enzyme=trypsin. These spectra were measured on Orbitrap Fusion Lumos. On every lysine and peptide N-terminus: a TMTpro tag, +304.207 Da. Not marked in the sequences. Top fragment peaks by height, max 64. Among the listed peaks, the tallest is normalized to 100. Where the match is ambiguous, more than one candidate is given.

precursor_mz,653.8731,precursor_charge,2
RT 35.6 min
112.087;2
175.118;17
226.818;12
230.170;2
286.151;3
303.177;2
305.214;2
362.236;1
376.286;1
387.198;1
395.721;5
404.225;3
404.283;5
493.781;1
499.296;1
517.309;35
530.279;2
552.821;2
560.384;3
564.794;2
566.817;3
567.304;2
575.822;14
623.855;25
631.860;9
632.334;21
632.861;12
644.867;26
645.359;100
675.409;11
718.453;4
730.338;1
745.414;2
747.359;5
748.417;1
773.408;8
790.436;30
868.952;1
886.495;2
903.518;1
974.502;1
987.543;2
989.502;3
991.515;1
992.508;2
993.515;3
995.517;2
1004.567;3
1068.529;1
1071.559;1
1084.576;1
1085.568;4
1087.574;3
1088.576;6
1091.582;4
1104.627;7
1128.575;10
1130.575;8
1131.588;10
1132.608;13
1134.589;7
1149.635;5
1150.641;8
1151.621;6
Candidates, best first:
#1 VRDDLTQR, probability 0.99
Modified residues: only the fixed ones
Formula: C48[13C]7H96N16[15N]2O18
Intensity explained: 60%
Bonds covered: 7 of 7
Measured neutral mass: 1305.732 Da
Stretches of unproven order: none
Labelled peaks:
112.087;2 <imm R-NH3>
175.118;17 <y1>
226.818;12 <?>
230.170;2 <?>
286.151;3 <y2-NH3>
303.177;2 <y2>
305.214;2 <whole tag>
362.236;1 <?>
376.286;1 <a1>
387.198;1 <y3-NH3>
395.721;5 <b4^2>
404.225;3 <y3>
404.283;5 <b1>
493.781;1 <b6-H2O^2>
499.296;1 <y4-H2O>
517.309;35 <y4>
530.279;2 <?>
552.821;2 <?>
560.384;3 <b2>
564.794;2 <?>
566.817;3 <b7^2>
567.304;2 <?>
575.822;14 <?>
623.855;25 <?>
631.860;9 <?>
632.334;21 <y5>
632.861;12 <?>
644.867;26 <precursor-H2O^2>
645.359;100 <precursor-NH3^2>
675.409;11 <b3>
718.453;4 <?>
730.338;1 <y6-NH3>
745.414;2 <?>
747.359;5 <y6>
748.417;1 <?>
773.408;8 <b4-NH3>
790.436;30 <b4>
868.952;1 <?>
886.495;2 <b5-NH3>
903.518;1 <b5>
974.502;1 <?>
987.543;2 <b6-NH3>
989.502;3 <?>
991.515;1 <?>
992.508;2 <?>
993.515;3 <?>
995.517;2 <?>
1004.567;3 <b6>
1068.529;1 <?>
1071.559;1 <?>
1084.576;1 <?>
1085.568;4 <?>
1087.574;3 <?>
1088.576;6 <?>
1091.582;4 <?>
1104.627;7 <?>
1128.575;10 <?>
1130.575;8 <?>
1131.588;10 <?>
1132.608;13 <?>
1134.589;7 <?>
1149.635;5 <?>
1150.641;8 <?>
1151.621;6 <?>